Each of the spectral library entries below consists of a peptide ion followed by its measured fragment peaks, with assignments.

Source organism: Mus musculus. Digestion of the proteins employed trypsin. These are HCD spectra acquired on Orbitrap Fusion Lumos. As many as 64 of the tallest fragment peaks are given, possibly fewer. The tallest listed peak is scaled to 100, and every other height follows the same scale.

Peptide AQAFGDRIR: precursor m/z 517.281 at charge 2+
129.102  49%; 138.054  23%; 147.112  17%; 175.119  71% = y1;
178.270  20%; 183.076  41% = b2-17; 186.123  10%; 187.143  13%;
200.103  100% = b2; 202.053  9%; 219.080  9%; 220.925  14%;
222.656  39%; 230.077  8%; 239.094  12%; 244.165  9%;
260.198  14%; 271.140  48% = b3; 275.171  10%; 288.201  23% = y2;
306.963  17%; 362.201  12%; 381.702  11%; 382.208  17% = y6(2+);
403.718  20%; 417.732  21% = y7(2+); 418.228  17%; 427.276  15% = y3-17;
444.238  8%; 444.304  44% = y3; 473.251  11% = y8-17(2+); 475.288  9%;
481.761  25% = y8(2+); 482.752  9%; 485.768  11%; 495.756  8%;
496.260  13%; 499.758  32%; 500.261  38%; 508.270  19% = p-18(2+);
508.766  27% = p-17(2+); 542.302  10% = y4-17; 590.261  10% = b6; 598.344  8% = y5-18;
599.321  29% = y5-17; 693.361  16%; 745.396  13% = y6-18; 746.391  47% = y6-17;
747.379  24%; 748.369  9%; 763.425  13% = y6; 774.432  16%;
792.404  11%; 799.427  14%; 806.438  9%; 816.449  33% = y7-18;
817.434  92% = y7-17; 831.439  10%; 832.441  11%; 834.449  22% = y7;
859.434  12% = b8; 860.419  11%; 877.450  17%; 928.456  16%
P(correct): 99%

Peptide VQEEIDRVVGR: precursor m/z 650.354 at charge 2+
127.086  11%; 136.061  34%; 147.111  6%; 152.056  8%;
175.090  8%; 175.119  30% = y1; 178.262  15%; 183.112  7%;
203.085  8%; 205.359  6%; 210.026  7%; 211.107  12% = b2-17;
228.134  54% = b2; 232.142  8% = y2; 293.692  41% = y5(2+); 306.048  10%;
330.061  10%; 331.211  8% = y3; 348.068  7%; 355.070  14%;
357.177  14% = b3; 359.027  26%; 386.015  11%; 407.749  17% = y7(2+);
429.089  18%; 430.275  11% = y4; 472.267  21% = y8(2+); 559.778  12%;
568.619  9%; 568.950  14%; 569.276  9%; 573.328  8%;
583.312  7%; 586.381  27% = y5; 592.305  8% = y10-17(2+); 592.808  9% = y10-17(2+)+i;
600.820  8% = y10(2+); 629.339  14%; 632.836  11%; 641.346  10% = p-18(2+);
641.843  23% = p-17(2+); 665.823  7%; 674.328  41%; 715.344  11%;
723.862  62%; 758.459  13%; 788.388  9%; 788.895  11%;
797.396  100%; 852.419  14% = b7-18; 852.917  37%; 861.427  50%;
861.929  66%; 871.528  7%; 901.469  7%; 909.991  8%;
910.965  12%; 911.453  11%; 926.512  13% = y8-17; 969.504  8% = b8;
1055.562  28% = y9-17; 1056.543  17%; 1125.575  15% = b10; 1143.585  8%
P(correct): 99%

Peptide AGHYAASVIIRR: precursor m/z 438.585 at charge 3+
120.081  2%; 129.102  5%; 136.076  9% = imm Y; 147.113  3%;
167.093  4% = int(GH-28); 173.129  3%; 175.119  21% = y1; 178.061  2%;
192.014  3%; 192.999  2%; 195.088  9% = int(GH); 207.113  5% = int(YA-28);
210.025  32%; 212.021  17%; 226.020  10%; 228.015  4%;
235.107  7% = int(YA); 238.128  3% = a3; 248.114  9% = b3-18; 266.125  22% = b3;
267.122  3%; 273.134  6% = int(HY-28); 279.198  2% = y4(2+); 301.130  5% = int(HY);
372.247  5% = y6(2+); 395.900  48% = y10(3+); 401.195  5% = a4; 403.228  6%;
403.562  6%; 407.766  9% = y7(2+); 414.907  18% = y11(3+); 426.907  4%;
427.285  5%; 429.184  3% = b4; 431.272  7%; 432.583  3% = p-18(3+);
432.917  3% = p-18(3+)+i; 443.285  46% = y8(2+); 444.296  6%; 500.223  2% = b5;
513.319  2%; 515.810  2% = y9-18(2+); 524.816  100% = y9(2+); 530.341  10%;
540.362  8% = y4-17; 547.285  2%; 557.392  4% = y4; 593.348  5% = y10(2+);
613.365  3%; 621.860  5% = y11(2+); 629.410  3%; 656.421  2%;
658.296  2% = b7; 684.404  9%; 711.455  3%; 726.469  4% = y6-17;
743.489  2% = y6; 755.475  2%; 763.363  2%; 783.474  4%;
797.499  5% = y7-17; 868.529  2% = y8-17; 874.512  4%; 892.522  3%
P(correct): 99%